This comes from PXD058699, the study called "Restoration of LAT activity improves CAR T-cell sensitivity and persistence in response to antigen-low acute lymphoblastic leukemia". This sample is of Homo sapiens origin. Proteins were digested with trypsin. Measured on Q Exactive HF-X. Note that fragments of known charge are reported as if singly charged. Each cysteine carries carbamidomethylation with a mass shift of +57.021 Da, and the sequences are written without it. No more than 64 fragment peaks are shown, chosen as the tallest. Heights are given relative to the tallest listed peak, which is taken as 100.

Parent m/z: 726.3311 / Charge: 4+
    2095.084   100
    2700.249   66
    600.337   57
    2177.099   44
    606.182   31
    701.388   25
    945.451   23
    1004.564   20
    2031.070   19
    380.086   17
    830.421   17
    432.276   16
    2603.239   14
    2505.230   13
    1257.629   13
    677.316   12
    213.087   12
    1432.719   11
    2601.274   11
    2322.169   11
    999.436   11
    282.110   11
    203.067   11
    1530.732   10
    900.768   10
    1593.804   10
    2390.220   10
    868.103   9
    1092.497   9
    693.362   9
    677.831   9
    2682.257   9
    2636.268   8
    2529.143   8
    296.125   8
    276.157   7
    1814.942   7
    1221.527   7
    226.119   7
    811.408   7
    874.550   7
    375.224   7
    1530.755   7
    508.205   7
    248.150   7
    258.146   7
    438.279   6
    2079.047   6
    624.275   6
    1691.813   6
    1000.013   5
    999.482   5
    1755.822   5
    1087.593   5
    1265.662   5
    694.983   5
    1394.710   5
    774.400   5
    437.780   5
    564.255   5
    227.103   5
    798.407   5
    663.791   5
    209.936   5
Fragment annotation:
276.157,y2
375.224,y3
600.337,y5
701.388,y6
830.421,y7
945.451,y8
1092.497,y9
1221.527,y10
1530.732,y13
2095.084,y18
774.400,y20+++
2603.239,y22
2700.249,y23
900.768,y23+++
203.067,b2
258.146,y2-H2O
2390.220,y21-H3PO4
2505.230,y22-H3PO4
2636.268,y23-CH4SO
2682.257,y23-H2O
282.110,b3-H2O
2529.143,b23-H3PO4
213.087,internal-PD
226.119,internal-PQ
227.103,internal-PE
380.086,internal-PDS(ph)
606.182,internal-PDS(ph)PE
Likeliest peptide: DSPDS(ph)PEPPNKKPLVEM(ox)DETPQVEK, probability 85%; DS(ph)PDSPEPPNKKPLVEM(ox)DETPQVEK, probability 15%
Formula: C120H193N30O49PS | Monoisotopic mass: 2901.2991 Da | Intensity explained: 60% | Source protein: Integrator complex subunit 13 (INTS13, Q9NVM9) | Organism: Homo sapiens